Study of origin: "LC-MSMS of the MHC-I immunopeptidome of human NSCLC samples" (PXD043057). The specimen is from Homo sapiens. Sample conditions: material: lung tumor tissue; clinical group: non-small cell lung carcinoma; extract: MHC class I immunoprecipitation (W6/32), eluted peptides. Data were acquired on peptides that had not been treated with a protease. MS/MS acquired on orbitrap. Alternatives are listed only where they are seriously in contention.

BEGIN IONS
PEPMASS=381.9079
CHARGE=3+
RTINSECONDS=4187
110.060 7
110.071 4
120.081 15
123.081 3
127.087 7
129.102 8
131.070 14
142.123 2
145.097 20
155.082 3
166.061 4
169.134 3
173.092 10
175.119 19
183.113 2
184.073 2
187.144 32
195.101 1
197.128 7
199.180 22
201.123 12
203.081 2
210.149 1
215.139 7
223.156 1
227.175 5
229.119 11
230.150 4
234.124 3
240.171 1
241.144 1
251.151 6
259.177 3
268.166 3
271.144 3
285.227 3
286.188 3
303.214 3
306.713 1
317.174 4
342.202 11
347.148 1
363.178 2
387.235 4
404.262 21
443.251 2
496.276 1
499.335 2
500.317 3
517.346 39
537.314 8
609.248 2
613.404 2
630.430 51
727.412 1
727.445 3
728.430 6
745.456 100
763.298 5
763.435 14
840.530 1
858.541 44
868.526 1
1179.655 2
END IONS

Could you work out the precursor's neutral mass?
Neutral mass: 1142.702 Da; formula: (m/z − 1.00728) × 3.

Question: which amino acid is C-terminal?
Arginine (R)

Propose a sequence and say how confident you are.
  ATIIDILTKR (high, 99%)

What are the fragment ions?
a2 145.097 | b2-H2O 155.082 | b2 173.092 | y1 175.119 | internal-TI-CO 187.144 | internal-TI-H2O 197.128 | internal-II-CO 199.180 | internal-ID-CO 201.123 | internal-TI 215.139 | internal-II 227.175 | internal-ID 229.119 | internal-TK 230.150 | y4 2+ 259.177 | b3-H2O 268.166 | y2-NH3 286.188 | y2 303.214 | y5-H2O 2+ 306.713 | internal-IID 342.202 | y3-NH3 387.235 | y3 404.262 | internal-TIID 443.251 | b5-H2O 496.276 | y4-H2O 499.335 | y4-NH3 500.317 | y4 517.346 | y5-NH3 613.404 | y5 630.430 | y6-H2O 727.445 | y6-NH3 728.430 | y6 745.456 | y7-H2O 840.530 | y7 858.541

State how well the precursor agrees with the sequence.
The computed m/z is 381.9080; the error is therefore -0.4 ppm.